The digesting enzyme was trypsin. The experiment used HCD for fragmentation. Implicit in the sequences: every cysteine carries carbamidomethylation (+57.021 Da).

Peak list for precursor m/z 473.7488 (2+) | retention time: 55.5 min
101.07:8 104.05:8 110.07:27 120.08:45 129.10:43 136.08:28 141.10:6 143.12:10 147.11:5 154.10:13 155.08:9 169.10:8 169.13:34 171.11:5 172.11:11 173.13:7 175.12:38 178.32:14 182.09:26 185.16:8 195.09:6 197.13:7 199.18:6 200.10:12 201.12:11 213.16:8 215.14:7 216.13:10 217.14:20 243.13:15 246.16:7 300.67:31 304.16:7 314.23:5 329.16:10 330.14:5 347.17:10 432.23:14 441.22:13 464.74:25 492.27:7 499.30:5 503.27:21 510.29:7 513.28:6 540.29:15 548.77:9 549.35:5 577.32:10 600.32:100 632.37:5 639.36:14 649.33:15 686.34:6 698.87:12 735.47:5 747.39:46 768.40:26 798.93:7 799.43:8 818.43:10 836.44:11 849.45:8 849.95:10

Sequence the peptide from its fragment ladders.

Converting the precursor at m/z 473.7488 (2+) to neutral mass gives 945.483 Da.

y ladder as read from the C-terminus, with water plus a proton (19.018) as the base:
y1 175.12: +156.10 = R
y2 246.16: +71.04 = A
y3 432.23: +186.07 = W
y4 503.27: +71.04 = A
y5 600.32: +97.05 = P
y6 747.39: +147.07 = F
y7 818.43: +71.04 = A
Delta (MH+ - last y): 128.06 = Q

Start at 1.007 (a proton) and follow the b series from the N-terminus:
b2 200.10: +199.09 = a mass that would fit A + Q
b3 347.17: +147.07 = F

Spectrum assigned to QAFPAWAR (calc. 945.482 Da).

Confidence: secure
Fragment annotation: y5 = 600.32, y6 = 747.39, immonium F = 120.08, y1 = 175.12, y5(2+) = 300.67, b2-18 = 182.09, precursor-18(2+) = 464.74, y4 = 503.27, y3 = 432.23, b2 = 200.10, a2 = 172.11, b3-18 = 329.16, y7 = 818.43, b3 = 347.17, a1 = 101.07, int PA = 169.10, y2 = 246.16, int PA-28 = 141.10, b3-17 = 330.14